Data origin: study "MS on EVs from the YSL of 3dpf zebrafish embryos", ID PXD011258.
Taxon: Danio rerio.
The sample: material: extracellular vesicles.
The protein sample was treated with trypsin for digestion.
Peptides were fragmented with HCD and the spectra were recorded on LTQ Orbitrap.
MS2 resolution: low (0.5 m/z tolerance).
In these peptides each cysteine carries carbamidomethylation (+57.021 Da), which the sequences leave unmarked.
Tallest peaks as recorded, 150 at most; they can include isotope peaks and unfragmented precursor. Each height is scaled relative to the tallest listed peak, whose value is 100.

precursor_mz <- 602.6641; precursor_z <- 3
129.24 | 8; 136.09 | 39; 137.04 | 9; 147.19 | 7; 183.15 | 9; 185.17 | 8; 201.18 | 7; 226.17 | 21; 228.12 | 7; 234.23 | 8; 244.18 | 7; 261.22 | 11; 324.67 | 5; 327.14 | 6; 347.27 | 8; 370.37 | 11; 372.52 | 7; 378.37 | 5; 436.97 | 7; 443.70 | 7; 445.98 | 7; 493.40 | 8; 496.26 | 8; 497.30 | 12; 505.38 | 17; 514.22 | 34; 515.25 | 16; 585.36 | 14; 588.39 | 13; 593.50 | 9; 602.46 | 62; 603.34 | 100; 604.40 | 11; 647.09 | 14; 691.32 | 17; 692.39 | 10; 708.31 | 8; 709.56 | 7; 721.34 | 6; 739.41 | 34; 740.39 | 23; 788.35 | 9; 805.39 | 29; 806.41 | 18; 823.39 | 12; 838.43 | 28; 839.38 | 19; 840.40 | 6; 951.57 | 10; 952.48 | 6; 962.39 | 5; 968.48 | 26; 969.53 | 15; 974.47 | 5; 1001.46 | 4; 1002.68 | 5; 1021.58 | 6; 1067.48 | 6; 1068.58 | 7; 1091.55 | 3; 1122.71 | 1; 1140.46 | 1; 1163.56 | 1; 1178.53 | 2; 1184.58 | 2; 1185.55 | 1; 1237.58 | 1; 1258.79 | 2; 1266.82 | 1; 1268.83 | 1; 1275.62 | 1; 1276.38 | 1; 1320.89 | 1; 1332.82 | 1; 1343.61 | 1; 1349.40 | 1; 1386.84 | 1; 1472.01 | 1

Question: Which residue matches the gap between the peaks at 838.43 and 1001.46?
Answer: A residue mass of 163.06, that of tyrosine (Y), matches the observed gap of 163.03.

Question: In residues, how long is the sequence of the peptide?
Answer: Its length is 17 residues.

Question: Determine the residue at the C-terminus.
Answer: Lysine, symbol K.

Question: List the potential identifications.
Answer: KGQTVPQVYNSVSALSK
Probability correct: 99%

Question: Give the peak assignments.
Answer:
136.09 immonium Y
514.22 b(5)
739.41 b(7)
805.39 y(8)
838.43 b(8)
968.48 y(9)
806.41 y(8)+i
505.38 y(5)
691.32 y(7)
969.53 y(9)+i
647.09 y(12)^2
370.37 b(7)^2
692.39 y(7)+i
788.35 y(8)-NH3
496.26 b(5)-H2O
234.23 y(2)
347.27 y(3)
147.19 y(1)
1067.48 y(10)
1001.46 b(9)
1184.58 b(11)-H2O
1178.53 y(11)-NH3
1275.62 y(12)-NH3

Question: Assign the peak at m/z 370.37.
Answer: At m/z 370.37 the ion is b(7)^2, which denotes the first 7 residues (KGQTVPQ), charge 2+.